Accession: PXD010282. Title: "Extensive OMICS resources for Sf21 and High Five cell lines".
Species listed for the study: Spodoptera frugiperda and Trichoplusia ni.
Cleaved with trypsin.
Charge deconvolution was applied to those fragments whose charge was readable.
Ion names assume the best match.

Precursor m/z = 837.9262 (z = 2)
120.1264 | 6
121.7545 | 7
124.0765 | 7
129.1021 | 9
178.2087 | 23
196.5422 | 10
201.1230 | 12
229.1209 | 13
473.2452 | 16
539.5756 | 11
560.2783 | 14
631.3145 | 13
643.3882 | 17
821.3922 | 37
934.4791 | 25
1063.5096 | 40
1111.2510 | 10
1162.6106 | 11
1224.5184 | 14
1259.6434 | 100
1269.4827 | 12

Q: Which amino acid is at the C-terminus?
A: Arginine, R.

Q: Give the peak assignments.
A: y4 473.2452, y5 +S 560.2783, y6 +A 631.3145, y7 +W[+3.9949] 821.3922, y8 +L 934.4791, y9 +E 1063.5096, y11 +PV 1259.6434, b2 +VT 201.1230

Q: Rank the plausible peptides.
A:
- VTTNPVELW[+3.9949]ASPNSR 90%

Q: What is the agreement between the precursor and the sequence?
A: The expected m/z is 837.9259, making the error +0.3 ppm.

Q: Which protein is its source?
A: NPC intracellular cholesterol transporter 1 isoform X1 (LOC113497190, A0A7E5VWB4, Trichoplusia ni), residues 411 to 425.

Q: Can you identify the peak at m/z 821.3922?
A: mz=821.3922; ion=y7; description=the last 7 residues (WASPNSR), charge 1+